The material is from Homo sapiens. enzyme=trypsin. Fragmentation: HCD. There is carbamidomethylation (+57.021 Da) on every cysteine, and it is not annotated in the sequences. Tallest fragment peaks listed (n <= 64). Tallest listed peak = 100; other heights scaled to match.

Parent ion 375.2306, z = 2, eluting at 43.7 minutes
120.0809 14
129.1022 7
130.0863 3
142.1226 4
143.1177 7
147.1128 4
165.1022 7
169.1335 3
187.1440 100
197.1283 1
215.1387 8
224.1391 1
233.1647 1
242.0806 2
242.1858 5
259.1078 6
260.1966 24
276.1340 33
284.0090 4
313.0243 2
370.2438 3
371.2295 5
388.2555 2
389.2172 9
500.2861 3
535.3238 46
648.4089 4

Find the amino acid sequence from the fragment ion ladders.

Precursor: m/z 375.2306; charge: 2+; neutral mass: 748.447 Da.

The y ladder begins at 19.018 (water plus a proton) and is read from the C-terminus:
y1 147.1128: +128.0950 = K
y2 260.1966: +113.0838 = L/I
y3 388.2555: +128.0589 = Q
y4 535.3238: +147.0683 = F
y5 648.4089: +113.0851 = L/I
Gap between the last y ion and the whole peptide (MH+): 101.05 = T

Result: TLFQLK, 748.448 Da (calculated). Note that the steps do not separate L from I.

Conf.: 99%
Ions assigned:
- imm F, 120.08
- y1-H2O, 129.10
- y1-NH3, 130.09
- y1, 147.11
- a2, 187.14
- b2-H2O, 197.13
- b2, 215.14
- y2-H2O, 242.19
- y2, 260.20
- internal-FQ, 276.13
- y3-H2O, 370.24
- y3-NH3, 371.23
- y3, 388.26
- internal-LFQ, 389.22
- y4, 535.32
- y5, 648.41